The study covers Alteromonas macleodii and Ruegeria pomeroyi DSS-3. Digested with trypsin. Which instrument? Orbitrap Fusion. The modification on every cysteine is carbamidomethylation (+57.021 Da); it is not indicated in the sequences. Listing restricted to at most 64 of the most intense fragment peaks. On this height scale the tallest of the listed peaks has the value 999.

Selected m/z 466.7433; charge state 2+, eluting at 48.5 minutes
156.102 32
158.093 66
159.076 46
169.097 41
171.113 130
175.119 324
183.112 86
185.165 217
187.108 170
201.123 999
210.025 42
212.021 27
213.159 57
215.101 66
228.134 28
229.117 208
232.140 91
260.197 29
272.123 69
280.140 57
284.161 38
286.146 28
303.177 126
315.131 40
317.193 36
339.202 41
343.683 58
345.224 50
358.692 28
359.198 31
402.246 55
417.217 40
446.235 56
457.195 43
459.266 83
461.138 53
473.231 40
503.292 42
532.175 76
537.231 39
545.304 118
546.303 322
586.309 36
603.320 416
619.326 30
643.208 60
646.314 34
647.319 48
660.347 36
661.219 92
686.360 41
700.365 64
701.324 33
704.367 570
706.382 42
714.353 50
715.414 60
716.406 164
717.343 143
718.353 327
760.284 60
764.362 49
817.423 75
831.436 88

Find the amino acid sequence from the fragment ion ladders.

Precursor m/z 466.7433, charge 2+, neutral mass 931.472 Da.

For the y series, read from the C-terminus and start from water plus a proton (19.018):
y1 175.119: +156.101 = R
y2 232.140: +57.021 = G
y3 345.224: +113.084 = L/I
y4 459.266: +114.042 = N
y5 546.303: +87.037 = S
y6 603.320: +57.017 = G
y7 704.367: +101.047 = T
Whole peptide (MH+) minus the last y ion: 228.11 = a gap that could be D + L/I, or E + V, or M + P

Reading, N- to C-terminus: [228.11 Da]TGSNLGR (unresolved stretches are given as masses). L = Leu or Ile.

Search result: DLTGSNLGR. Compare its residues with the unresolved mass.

The gap of 228.11 is DL, calculated 228.111.
The peptide's calculated mass is 931.472 Da.

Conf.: 99%
Annotation: y(1)-NH3 = 158.09; int. TG = 159.08; int. LG = 171.11; y(1) = 175.12; a(2) = 201.12; int. NL = 228.13; b(2) = 229.12; y(2) = 232.14; y(7)-H2O^2+ = 343.68; y(3) = 345.22; y(4) = 459.27; y(5) = 546.30; y(6) = 603.32; y(7)-H2O = 686.36; y(7) = 704.37
Probably mixed in: VDGIVEAAR, charge 2, m/z 465.26; its peaks: b(2) = 215.10; b(3) = 272.12; y(3) = 317.19; y(4) = 446.24; y(5) = 545.30; y(7) = 715.41